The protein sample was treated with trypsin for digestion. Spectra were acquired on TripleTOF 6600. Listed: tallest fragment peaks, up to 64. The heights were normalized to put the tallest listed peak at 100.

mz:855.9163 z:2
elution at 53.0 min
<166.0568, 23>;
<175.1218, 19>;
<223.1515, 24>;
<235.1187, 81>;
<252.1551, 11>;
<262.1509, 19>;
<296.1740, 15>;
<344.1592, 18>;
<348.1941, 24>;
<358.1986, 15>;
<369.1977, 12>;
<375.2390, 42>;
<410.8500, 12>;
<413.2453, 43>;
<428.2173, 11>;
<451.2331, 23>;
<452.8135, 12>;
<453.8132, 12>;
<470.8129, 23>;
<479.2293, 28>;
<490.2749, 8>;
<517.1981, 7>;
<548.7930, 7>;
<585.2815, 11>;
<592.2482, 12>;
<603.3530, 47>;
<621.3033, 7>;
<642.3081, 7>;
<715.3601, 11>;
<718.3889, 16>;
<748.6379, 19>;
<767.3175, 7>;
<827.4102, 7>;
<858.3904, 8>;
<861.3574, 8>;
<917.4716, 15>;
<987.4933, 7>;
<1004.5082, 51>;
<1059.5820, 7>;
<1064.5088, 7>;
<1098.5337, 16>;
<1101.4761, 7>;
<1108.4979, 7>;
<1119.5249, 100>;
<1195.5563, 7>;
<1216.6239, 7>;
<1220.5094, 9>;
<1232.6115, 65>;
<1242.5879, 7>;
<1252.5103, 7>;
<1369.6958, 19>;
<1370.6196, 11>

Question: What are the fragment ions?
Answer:
y(1)	175.1218
internal PH	235.1187
y(2)	262.1509
y(3)	375.2390
internal AQDI	428.2173
a(4)	451.2331
b(4)	479.2293
y(4)	490.2749
y(5)	603.3530
internal PHLDSA	621.3033
y(6)	718.3889
y(8)	917.4716
y(9)-NH3	987.4933
y(9)	1004.5082
b(10)	1108.4979
y(10)	1119.5249
y(11)	1232.6115
y(12)	1369.6958

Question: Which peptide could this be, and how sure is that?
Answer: (ac)-TTPHLDSAQDIDLSR
ID confidence: 99%
Alternative assignments: none close

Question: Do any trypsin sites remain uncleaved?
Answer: No.